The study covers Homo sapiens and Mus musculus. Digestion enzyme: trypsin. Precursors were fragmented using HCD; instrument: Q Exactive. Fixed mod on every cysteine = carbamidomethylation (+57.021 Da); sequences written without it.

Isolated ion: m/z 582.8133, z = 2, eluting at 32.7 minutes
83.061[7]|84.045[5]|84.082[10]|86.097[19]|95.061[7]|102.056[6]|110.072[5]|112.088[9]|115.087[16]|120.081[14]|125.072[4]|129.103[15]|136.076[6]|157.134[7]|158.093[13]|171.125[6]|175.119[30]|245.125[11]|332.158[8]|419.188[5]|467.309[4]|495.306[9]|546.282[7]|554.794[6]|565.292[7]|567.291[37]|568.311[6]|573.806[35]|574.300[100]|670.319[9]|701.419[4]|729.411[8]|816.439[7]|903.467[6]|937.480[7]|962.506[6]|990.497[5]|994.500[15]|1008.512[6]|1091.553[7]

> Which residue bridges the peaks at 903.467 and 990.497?
The step is 87.030; serine (S) has residue mass 87.032 and matches it.

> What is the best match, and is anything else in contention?
RKM(+15.99)LPSSSSR (very strong, 99%)

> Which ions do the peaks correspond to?
175.119 y1
1008.512 y9
729.411 b6
816.439 b7
903.467 b8
990.497 b9
158.093 y1-NH3
245.125 y2-NH3
332.158 y3-NH3
419.188 y4-NH3
962.506 a9
573.806 prec-H2O++
574.300 prec-NH3++
84.082 imm(K-NH3)
86.097 imm(L/I)
112.088 imm(R-NH3)